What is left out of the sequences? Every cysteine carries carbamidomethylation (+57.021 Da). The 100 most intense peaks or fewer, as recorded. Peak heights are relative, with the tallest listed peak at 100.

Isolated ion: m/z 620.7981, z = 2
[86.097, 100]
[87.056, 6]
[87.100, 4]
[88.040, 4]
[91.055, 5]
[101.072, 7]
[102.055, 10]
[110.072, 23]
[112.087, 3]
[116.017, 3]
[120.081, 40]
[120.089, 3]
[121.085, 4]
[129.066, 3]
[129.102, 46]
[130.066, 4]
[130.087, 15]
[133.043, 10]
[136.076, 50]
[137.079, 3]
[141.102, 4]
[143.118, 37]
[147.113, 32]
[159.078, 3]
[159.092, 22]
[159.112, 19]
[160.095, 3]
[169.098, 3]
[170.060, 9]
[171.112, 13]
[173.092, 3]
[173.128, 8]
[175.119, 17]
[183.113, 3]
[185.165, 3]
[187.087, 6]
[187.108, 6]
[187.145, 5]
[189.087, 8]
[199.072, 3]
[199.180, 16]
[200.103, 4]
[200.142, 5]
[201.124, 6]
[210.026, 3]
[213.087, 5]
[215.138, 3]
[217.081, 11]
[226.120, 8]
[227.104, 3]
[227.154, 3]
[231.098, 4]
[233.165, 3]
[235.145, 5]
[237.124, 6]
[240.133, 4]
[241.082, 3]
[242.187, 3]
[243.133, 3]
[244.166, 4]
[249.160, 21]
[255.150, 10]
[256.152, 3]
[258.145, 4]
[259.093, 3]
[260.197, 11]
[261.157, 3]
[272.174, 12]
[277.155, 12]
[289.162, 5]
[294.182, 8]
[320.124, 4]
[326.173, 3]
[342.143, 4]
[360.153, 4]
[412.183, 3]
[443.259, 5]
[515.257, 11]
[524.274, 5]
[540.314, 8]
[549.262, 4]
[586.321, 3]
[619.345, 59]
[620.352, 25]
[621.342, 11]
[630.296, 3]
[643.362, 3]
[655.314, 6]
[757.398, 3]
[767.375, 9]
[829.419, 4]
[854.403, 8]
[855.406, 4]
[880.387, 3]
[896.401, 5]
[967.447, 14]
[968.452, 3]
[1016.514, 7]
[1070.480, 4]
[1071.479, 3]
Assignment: GISEAQMTEFK (prob. 0.99)
Modifications: none; Calculated mass: 1239.5805 Da; Intensity explained: 38%; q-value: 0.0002; Protein: F-actin cross-linking protein (RRG08_054360, A0AAE1B499)
Matched peaks: imm. L/I at 86.097, imm. L/I 13C at 87.100, imm. Q at 101.072, imm. E at 102.055, imm. F at 120.081, imm. F 13C at 121.085, y1-18 at 129.102, y1-17 at 130.087, a2 at 143.118, y1 at 147.113, b2 at 171.112, b3-18 at 240.133, b3 at 258.145, y2-17 at 277.155, y2 at 294.182, y4 at 524.274, y5 at 655.314, y7 at 854.403, y7 13C at 855.406, y9 at 1070.480, y9 13C at 1071.479

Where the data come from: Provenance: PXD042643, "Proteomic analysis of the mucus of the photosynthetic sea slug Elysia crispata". The sample derives from Elysia crispata. Experimental condition: material: mucus; time: adult. Digest: trypsin. Peptides were fragmented with HCD and the spectra were recorded on Q Exactive.